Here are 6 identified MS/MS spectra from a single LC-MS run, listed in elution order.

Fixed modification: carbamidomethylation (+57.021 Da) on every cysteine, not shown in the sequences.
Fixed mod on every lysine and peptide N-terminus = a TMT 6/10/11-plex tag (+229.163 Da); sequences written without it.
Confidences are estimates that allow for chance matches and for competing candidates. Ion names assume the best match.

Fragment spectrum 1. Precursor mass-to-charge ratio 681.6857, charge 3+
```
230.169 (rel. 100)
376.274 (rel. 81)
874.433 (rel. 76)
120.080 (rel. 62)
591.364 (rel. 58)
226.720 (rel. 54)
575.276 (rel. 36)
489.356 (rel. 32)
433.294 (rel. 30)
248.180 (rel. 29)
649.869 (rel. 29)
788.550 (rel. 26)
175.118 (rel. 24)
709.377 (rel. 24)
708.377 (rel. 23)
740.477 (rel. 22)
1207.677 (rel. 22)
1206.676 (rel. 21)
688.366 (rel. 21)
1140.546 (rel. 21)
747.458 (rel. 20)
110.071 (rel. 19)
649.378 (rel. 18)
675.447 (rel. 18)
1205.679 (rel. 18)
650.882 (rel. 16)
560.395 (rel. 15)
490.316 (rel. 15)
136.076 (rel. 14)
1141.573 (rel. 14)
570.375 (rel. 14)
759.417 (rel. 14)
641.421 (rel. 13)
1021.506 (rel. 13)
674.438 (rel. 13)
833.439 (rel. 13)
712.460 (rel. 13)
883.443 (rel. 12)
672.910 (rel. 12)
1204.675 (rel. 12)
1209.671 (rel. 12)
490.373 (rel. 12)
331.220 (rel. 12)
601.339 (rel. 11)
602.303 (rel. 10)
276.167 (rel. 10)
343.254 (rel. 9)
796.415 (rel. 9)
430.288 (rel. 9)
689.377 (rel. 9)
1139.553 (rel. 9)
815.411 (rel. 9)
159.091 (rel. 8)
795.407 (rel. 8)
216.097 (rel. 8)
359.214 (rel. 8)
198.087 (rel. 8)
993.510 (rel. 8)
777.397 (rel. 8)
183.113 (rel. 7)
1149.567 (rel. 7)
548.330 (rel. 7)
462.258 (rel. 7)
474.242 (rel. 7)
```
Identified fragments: 376.274 -> y1; 490.316 -> y2; 591.364 -> y3; 747.458 -> y5; 343.254 -> b1; 601.339 -> b3; 688.366 -> b4; 759.417 -> b5; 874.433 -> b6; 1021.506 -> b7; 1149.567 -> b8; 993.510 -> a7; 120.080 -> imm F; 230.169 -> whole tag; 689.377 -> b4 iso1
Best hit: IEESADFQM(ox)GVTNK
Chance of being right: 0.99
Calculated monoisotopic mass: 2042.0396 Da | Precursor mass error: -2.1 ppm | Order not fixed by the main ion series: G10-V11

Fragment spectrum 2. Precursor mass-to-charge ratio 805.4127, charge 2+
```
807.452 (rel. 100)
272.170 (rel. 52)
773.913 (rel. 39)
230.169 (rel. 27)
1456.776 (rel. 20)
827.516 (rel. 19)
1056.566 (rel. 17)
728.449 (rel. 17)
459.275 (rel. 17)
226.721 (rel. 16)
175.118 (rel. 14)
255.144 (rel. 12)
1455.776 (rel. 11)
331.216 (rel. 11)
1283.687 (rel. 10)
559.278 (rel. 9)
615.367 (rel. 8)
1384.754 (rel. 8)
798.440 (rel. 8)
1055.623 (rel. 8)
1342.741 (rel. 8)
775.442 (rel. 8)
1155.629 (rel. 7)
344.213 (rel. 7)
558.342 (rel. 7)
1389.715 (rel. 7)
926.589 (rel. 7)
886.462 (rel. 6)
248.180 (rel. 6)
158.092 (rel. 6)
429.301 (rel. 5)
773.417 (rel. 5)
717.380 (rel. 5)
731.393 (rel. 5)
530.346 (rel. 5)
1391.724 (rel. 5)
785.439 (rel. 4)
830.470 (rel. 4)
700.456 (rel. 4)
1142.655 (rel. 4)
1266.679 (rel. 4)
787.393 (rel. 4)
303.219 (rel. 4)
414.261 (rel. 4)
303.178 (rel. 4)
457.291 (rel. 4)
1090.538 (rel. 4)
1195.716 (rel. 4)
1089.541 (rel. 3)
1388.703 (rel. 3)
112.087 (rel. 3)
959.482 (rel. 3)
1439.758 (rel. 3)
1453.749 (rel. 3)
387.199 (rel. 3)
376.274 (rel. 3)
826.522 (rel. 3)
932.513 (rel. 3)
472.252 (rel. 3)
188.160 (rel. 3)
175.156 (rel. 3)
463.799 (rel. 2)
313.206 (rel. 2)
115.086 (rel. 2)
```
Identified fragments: 175.118 -> y1; 303.178 -> y3; 344.213 -> b1; 457.291 -> b2; 717.380 -> b4; 830.470 -> b5; 158.092 -> y1-NH3; 387.199 -> y4-NH3; 1089.541 -> y10-CH4SO; 429.301 -> a2; 773.417 -> prec-CH4SO++; 112.087 -> imm R-NH3; 230.169 -> whole tag; 1090.538 -> y10-CH4SO iso1
Best hit: NIMEITQM(ox)TGAR
Chance of being right: 0.90
Calculated monoisotopic mass: 1608.8167 Da | Precursor mass error: -3.6 ppm | Order not fixed by the main ion series: M3-E4, T6-T9, G10-A11

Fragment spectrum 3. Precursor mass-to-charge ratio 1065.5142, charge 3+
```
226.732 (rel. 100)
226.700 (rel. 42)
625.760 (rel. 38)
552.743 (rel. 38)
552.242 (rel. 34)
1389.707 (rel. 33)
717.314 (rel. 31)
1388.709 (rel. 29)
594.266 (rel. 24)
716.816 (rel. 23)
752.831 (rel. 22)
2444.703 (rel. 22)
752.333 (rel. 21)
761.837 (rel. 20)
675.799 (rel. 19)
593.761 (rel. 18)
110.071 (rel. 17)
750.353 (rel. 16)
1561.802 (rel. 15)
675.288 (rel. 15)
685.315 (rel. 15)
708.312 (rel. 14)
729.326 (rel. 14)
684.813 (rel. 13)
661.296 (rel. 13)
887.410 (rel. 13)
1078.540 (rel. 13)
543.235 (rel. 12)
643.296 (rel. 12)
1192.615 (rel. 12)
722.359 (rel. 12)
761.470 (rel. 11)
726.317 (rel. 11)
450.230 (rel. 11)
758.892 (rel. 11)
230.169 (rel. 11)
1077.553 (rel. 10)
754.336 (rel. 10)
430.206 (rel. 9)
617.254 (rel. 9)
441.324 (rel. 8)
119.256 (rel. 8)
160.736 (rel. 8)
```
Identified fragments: 450.230 -> y4; 761.470 -> y7; 1077.553 -> y10; 1192.615 -> y11; 1388.709 -> y13; 750.353 -> b5; 887.410 -> b6; 552.242 -> b8++; 625.760 -> b9++; 675.288 -> b10++; 661.296 -> b4-H2O; 543.235 -> b8-H2O++; 716.816 -> b11-H2O++; 752.333 -> b12-H2O++; 722.359 -> a5; 110.071 -> imm H; 230.169 -> whole tag; 552.743 -> b8++ iso1; 675.799 -> b10++ iso1; 717.314 -> b11-H2O++ iso1; 752.831 -> b12-H2O++ iso1; 1078.540 -> y10 iso1; 1389.707 -> y13 iso1
Best hit: GTMCAHTDM(ox)VTAIATPVDNSDVIVTSSR
Chance of being right: 0.90
Calculated monoisotopic mass: 3193.5256 Da | Precursor mass error: -1.5 ppm | Source protein: Small ribosomal subunit protein RACK1y (RACK1B, Q9C4Z6) | Position in protein: 9-36 | Organism: Arabidopsis thaliana | Order not fixed by the main ion series: G1-A5, T7-D8, T11-T15, P16-V17, N19-D21, V22-V24, T25-R28

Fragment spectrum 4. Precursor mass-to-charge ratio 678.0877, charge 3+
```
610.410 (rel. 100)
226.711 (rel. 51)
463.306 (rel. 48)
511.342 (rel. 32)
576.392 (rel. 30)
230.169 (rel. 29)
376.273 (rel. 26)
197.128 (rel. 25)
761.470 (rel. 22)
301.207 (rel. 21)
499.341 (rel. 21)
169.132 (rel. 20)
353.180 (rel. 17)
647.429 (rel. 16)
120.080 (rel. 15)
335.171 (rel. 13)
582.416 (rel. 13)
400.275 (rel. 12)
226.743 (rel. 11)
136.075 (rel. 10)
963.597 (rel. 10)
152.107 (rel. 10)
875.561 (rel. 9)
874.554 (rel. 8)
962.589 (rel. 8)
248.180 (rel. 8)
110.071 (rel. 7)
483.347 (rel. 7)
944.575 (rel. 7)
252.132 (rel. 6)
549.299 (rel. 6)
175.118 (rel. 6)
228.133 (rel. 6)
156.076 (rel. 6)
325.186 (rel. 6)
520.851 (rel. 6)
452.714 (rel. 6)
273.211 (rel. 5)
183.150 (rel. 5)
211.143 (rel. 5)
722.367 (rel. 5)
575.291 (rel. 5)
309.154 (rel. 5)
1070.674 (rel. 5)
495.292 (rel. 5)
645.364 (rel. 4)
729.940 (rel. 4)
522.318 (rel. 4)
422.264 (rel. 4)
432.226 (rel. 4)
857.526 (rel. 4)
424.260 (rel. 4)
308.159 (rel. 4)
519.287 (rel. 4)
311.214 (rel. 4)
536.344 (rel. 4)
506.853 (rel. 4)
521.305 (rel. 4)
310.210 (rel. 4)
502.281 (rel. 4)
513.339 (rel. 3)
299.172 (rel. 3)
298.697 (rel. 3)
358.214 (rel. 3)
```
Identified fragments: 376.273 -> y1; 463.306 -> y2; 576.392 -> y3; 647.429 -> y4; 761.470 -> y5; 874.554 -> y6; 1070.674 -> y8; 301.207 -> b1; 511.342 -> b3; 610.410 -> b4; 962.589 -> b8; 857.526 -> y6-NH3; 944.575 -> b8-H2O; 273.211 -> a1; 483.347 -> a3; 582.416 -> a4; 169.132 -> VP-CO internal; 183.150 -> PL-CO internal; 197.128 -> VP internal; 211.143 -> PL internal; 228.133 -> IN internal; 252.132 -> PPG internal; 299.172 -> INA internal; 310.210 -> PLV internal; 353.180 -> PPGT internal; 424.260 -> PVIN internal; 495.292 -> PVINA internal; 549.299 -> PPGTPV internal; 230.169 -> whole tag
Best hit: APLVPPGTPVINALSK
Chance of being right: 0.99
Calculated monoisotopic mass: 2031.2498 Da | Precursor mass error: -4.2 ppm | Order not fixed by the main ion series: P2-L3, P5-T8, P9-V10

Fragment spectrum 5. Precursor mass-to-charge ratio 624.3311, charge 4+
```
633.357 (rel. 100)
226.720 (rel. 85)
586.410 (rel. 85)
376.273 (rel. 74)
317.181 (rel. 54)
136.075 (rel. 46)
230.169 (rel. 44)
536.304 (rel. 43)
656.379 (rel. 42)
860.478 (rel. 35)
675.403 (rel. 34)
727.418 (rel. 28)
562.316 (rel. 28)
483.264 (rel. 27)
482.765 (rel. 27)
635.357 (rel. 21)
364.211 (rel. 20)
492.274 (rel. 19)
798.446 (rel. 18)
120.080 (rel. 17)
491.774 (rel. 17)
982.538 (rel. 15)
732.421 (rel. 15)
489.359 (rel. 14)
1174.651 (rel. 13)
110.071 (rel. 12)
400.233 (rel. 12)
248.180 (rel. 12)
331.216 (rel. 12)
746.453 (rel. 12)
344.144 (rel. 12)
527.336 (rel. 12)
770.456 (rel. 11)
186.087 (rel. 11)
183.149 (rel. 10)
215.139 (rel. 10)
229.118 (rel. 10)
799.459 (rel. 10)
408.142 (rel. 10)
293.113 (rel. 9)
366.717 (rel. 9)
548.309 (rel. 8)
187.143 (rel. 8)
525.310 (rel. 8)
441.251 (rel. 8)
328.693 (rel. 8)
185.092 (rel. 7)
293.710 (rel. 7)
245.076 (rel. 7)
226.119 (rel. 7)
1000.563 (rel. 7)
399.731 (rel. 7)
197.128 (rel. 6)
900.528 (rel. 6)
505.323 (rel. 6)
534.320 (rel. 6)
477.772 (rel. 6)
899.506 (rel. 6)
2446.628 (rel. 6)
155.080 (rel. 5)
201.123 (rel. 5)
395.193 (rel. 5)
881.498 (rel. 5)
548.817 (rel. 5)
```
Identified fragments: 376.273 -> y1; 536.304 -> y2; 633.357 -> y3; 317.181 -> y3++; 331.216 -> b1; 527.336 -> b3; 656.379 -> b4; 727.418 -> b5; 798.446 -> b6; 899.506 -> b7; 881.498 -> b7-H2O; 982.538 -> b8-H2O; 770.456 -> a6; 344.144 -> VED internal; 408.142 -> EDY internal; 136.075 -> imm Y; 230.169 -> whole tag; 799.459 -> b6 iso1
Best hit: TPVEAATTIVEDYELPCK
Chance of being right: 0.99
Calculated monoisotopic mass: 2493.3078 Da | Precursor mass error: -5.0 ppm | Order not fixed by the main ion series: P2-V3, T8-L15
Likely interfering peptide: GFGALGQLSNIPLK, charge 3, m/z 625.05; its peaks: 489.359 -> y2; 562.316 -> b4; 586.410 -> y3; 675.403 -> b5; 732.421 -> b6; 860.478 -> b7; 1174.651 -> b10

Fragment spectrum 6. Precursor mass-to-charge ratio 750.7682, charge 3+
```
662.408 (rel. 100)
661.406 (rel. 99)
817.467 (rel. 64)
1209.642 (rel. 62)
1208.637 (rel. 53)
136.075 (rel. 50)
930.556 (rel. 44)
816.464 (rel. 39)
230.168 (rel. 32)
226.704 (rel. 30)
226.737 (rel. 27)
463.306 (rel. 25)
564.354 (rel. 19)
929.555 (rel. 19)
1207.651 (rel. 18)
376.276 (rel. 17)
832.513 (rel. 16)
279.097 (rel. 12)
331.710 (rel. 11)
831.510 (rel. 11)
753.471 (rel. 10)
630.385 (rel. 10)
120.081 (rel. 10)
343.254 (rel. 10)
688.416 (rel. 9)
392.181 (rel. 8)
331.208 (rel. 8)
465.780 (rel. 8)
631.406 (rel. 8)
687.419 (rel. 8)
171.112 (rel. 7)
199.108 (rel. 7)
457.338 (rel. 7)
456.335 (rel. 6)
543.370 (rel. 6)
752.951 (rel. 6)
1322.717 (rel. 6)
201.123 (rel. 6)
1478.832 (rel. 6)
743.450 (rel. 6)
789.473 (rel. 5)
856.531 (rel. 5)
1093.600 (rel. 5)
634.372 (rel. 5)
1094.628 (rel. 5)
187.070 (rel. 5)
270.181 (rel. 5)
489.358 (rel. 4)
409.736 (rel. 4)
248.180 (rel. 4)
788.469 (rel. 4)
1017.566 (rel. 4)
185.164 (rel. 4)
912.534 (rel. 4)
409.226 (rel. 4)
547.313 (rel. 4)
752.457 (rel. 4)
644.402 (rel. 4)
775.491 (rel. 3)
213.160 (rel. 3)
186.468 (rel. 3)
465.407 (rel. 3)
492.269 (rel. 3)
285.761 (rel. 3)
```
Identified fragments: 376.276 -> y1; 463.306 -> y2; 564.354 -> y3; 661.406 -> y4; 331.208 -> y4++; 831.510 -> y6; 343.254 -> b1; 456.335 -> b2; 543.370 -> b3; 687.419 -> b5; 816.464 -> b6; 929.555 -> b7; 1207.651 -> b9; 788.469 -> a6; 171.112 -> GI internal; 185.164 -> IV-CO internal; 187.070 -> GE internal; 199.108 -> PT internal; 201.123 -> LS internal; 213.160 -> IV internal; 270.181 -> IVG internal; 279.097 -> YD internal; 392.181 -> LYD internal; 136.075 -> imm Y; 230.168 -> whole tag
Best hit: LLSSGELYDIVGIPTSK
Chance of being right: 0.99
Calculated monoisotopic mass: 2249.2924 Da | Precursor mass error: -4.3 ppm | Order not fixed by the main ion series: S4-G5, Y8-D9, I10-V11, G12-I13

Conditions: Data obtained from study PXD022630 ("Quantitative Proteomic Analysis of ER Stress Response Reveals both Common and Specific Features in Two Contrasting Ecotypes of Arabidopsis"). The sample was obtained from Arabidopsis thaliana. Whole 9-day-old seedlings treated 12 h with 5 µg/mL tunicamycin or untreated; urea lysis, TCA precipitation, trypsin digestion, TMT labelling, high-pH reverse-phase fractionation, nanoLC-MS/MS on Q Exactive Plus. Digestion was done with trypsin. The fragmentation method was HCD.